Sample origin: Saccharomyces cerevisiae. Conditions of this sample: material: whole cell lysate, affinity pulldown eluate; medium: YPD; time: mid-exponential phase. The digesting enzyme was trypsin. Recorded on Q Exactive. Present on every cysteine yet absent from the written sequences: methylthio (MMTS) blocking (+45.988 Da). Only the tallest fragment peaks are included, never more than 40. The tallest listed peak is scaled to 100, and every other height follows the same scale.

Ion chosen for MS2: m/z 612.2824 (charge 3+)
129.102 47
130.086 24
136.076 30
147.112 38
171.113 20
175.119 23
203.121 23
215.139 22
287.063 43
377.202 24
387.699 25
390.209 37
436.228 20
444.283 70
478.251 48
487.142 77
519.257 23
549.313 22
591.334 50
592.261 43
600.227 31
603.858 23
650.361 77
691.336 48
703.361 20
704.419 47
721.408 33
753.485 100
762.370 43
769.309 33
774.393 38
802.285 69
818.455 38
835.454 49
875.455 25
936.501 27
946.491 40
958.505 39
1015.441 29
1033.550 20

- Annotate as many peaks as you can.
  147.112 = y1 | 377.202 = y3 | 478.251 = y4 | 591.334 = y5 | 704.419 = y6 | 835.454 = y7 | 936.501 = y8 | 1033.550 = y9 | 287.063 = b2 | 487.142 = b4 | 600.227 = b5 | 802.285 = b7 | 129.102 = y1-H2O | 130.086 = y1-NH3

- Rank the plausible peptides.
  HCAEISDPTMLLTTEK 0.99